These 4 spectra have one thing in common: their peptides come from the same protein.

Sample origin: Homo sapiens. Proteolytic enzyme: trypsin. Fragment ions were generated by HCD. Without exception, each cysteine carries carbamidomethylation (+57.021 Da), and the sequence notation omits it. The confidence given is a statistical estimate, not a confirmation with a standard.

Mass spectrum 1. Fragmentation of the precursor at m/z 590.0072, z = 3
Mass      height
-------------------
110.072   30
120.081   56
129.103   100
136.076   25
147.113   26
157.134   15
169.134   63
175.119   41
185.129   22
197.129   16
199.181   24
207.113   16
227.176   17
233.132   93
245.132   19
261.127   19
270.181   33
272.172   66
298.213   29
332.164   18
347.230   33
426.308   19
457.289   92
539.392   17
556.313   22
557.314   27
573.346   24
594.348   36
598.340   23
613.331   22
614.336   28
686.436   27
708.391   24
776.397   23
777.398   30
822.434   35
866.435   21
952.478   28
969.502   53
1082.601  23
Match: M(ox)IKAILIFNNHGKPR
Confidence: very high, 99%
Labelled peaks:
mz,ion
175.119,y1
272.172,y2
457.289,y4
594.348,y5
708.391,y6
822.434,y7
969.502,y8
598.340,y10²⁺
261.127,b2
573.346,b5
952.478,y8-NH3
197.129,b2-CH4SO
556.313,b5-NH3
233.132,a2
157.134,int. AI-CO
185.129,int. AI
199.181,int. IL-CO
227.176,int. IL
298.213,int. AIL
426.308,int. IKAI
110.072,imm. H
120.081,imm. F

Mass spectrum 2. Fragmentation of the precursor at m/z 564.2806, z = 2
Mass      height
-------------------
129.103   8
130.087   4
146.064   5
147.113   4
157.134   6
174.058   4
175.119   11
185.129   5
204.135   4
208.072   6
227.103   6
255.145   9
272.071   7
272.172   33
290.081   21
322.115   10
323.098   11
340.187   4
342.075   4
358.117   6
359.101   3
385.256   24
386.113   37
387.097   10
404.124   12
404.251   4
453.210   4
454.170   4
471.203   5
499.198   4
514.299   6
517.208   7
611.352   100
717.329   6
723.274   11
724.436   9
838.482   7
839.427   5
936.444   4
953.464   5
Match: (carb)-N(deam)MNLPEIPR
Confidence: very high, 99%
Labelled peaks:
mz,ion
175.119,y1
272.172,y2
385.256,y3
514.299,y4
611.352,y5
724.436,y6
838.482,y7
290.081,b2
404.124,b3
517.208,b4
255.145,y2-NH3
272.071,b2-H2O
386.113,b3-H2O
387.097,b3-NH3
499.198,b4-H2O
227.103,int. PE
340.187,int. LPE

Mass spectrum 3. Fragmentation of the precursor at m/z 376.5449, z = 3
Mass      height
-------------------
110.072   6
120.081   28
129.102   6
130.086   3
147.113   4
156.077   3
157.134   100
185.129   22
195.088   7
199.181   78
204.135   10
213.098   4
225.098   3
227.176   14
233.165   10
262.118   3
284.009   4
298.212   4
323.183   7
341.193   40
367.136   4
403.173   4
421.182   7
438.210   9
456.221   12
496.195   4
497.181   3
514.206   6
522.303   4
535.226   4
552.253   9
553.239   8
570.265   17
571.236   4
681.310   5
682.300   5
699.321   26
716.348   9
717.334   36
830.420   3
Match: AILIFNN(deam)HGK
Confidence: very high, 98%
Labelled peaks:
mz,ion
147.113,y1
204.135,y2
341.193,y3
456.221,y4
570.265,y5
717.334,y6
830.420,y7
185.129,b2
298.212,b3
129.102,y1-H2O
130.086,y1-NH3
323.183,y3-H2O
438.210,y4-H2O
553.239,y5-NH3
157.134,a2
195.088,int. HG
199.181,int. IL-CO
227.176,int. IL
262.118,int. FN
367.136,int. NN(deam)H
514.206,int. FNN(deam)H
110.072,imm. H
120.081,imm. F

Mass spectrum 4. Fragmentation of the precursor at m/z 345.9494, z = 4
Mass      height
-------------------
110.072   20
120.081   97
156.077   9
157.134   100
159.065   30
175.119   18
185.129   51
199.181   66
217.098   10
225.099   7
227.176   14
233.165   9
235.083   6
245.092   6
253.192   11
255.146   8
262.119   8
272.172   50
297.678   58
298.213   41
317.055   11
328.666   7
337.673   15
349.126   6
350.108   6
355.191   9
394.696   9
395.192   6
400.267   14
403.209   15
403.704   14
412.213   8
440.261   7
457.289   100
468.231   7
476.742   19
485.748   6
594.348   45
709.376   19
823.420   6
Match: AILIFNN(deam)HGKPR
Confidence: very high, 98%
Labelled peaks:
mz,ion
175.119,y1
272.172,y2
400.267,y3
457.289,y4
594.348,y5
297.678,y5²⁺
709.376,y6
355.191,y6²⁺
823.420,y7
412.213,y7²⁺
485.748,y8²⁺
185.129,b2
298.213,b3
255.146,y2-NH3
440.261,y4-NH3
403.704,y7-NH3²⁺
157.134,a2
199.181,int. IL-CO
227.176,int. IL
262.119,int. FN
110.072,imm. H
120.081,imm. F

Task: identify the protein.
AP-3 complex subunit sigma-1 (AP3S1, Q92572).

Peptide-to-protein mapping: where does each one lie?
MIKAILIFNNHGKPR (1-15), AILIFNNHGK (4-13), AILIFNNHGKPR (4-15), NMNLPEIPR (167-175).

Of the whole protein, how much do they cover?
That is 24 of 193 residues, so 12%.